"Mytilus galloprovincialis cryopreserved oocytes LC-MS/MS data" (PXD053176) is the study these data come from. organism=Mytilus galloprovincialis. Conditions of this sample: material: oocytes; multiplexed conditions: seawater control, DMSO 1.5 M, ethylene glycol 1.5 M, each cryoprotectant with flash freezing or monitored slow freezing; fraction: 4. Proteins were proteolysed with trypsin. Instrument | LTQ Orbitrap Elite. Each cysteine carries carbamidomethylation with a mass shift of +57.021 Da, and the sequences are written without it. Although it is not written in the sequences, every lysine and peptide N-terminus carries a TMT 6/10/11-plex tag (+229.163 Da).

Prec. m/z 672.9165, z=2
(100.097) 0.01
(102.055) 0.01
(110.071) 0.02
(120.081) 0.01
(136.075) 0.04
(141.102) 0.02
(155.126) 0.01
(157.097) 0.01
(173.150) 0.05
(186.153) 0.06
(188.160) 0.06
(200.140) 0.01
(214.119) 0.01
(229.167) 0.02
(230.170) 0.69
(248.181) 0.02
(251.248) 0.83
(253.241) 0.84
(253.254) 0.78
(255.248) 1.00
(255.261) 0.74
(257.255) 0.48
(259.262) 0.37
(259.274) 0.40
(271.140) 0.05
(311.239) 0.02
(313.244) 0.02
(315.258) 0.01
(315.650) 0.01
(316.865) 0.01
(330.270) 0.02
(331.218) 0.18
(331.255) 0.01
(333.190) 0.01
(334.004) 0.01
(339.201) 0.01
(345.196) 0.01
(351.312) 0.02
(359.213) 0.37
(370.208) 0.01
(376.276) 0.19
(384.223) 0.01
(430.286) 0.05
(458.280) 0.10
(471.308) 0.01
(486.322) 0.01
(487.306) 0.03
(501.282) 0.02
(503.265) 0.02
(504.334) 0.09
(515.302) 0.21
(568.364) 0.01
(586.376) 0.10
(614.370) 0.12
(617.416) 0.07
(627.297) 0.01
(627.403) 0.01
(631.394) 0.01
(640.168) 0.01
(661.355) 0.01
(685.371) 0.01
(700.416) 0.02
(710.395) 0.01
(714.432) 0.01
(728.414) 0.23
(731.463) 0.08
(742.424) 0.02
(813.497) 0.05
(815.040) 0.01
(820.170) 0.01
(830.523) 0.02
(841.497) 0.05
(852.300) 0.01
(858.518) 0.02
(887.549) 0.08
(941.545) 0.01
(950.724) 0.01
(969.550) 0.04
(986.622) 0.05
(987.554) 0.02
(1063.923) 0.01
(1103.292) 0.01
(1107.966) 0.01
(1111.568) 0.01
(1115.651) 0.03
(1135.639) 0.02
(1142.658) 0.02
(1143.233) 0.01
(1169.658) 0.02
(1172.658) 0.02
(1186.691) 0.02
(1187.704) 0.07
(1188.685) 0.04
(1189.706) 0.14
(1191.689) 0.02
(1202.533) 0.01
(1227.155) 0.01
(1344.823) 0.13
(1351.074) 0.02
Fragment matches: 230.170 tag ion; 359.213 b1; 728.414 b5; 515.302 b3; 376.276 y1; 331.218 a1; 1344.823 precursor; 614.370 b4; 586.376 a4; 458.280 b2; 504.334 y2; 887.549 y6; 731.463 y4; 617.416 y3; 271.140 int GVN; 986.622 y7; 841.497 b6; 813.497 y5-NH3; 430.286 a2; 969.550 b7; 487.306 a3; 830.523 y5; 700.416 a5; 714.432 y4-NH3; 384.223 int GVNL; 486.322 y2-H2O; 102.055 immonium E; 370.208 int VGVN
Plausible peptides:
#1 EVGVNLQK, almost certain
Elemental formula: C54[13C]8H107N13[15N]2O17
Calculated monoisotopic mass: 1343.8178 Da
From protein: Contactin associated protein-like 2 (MGAL_10B056265, A0A8B6CA87)
Location: 93-100
Observed mass: 1343.818 Da